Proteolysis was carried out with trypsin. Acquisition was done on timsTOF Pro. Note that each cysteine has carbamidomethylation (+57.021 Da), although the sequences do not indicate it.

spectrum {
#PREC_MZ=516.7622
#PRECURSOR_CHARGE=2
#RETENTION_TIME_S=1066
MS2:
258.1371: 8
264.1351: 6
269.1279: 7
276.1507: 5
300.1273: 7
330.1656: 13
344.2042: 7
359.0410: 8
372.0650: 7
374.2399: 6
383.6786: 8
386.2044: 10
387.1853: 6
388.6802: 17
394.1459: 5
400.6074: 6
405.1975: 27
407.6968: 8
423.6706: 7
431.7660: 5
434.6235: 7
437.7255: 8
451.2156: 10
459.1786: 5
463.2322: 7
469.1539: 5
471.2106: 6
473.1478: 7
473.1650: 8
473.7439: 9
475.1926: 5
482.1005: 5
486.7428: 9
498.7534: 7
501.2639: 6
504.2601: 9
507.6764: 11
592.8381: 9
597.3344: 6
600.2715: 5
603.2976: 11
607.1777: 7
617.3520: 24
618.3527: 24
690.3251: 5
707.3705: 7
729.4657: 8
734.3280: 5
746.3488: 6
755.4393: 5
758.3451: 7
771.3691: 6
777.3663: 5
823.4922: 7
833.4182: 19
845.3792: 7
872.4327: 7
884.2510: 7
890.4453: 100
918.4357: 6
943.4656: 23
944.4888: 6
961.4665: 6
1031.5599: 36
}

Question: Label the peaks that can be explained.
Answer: 890.45 -> y(8), 405.20 -> y(3), 617.35 -> y(5), 943.47 -> y(9)-H2O, 833.42 -> y(7), 330.17 -> SEI internal, 504.26 -> y(4), 269.13 -> b(4)-H2O, 872.43 -> y(8)-H2O, 961.47 -> y(9), 387.19 -> y(3)-H2O, 276.15 -> y(2)

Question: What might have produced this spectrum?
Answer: AAGSEIVEEK
Certainty: high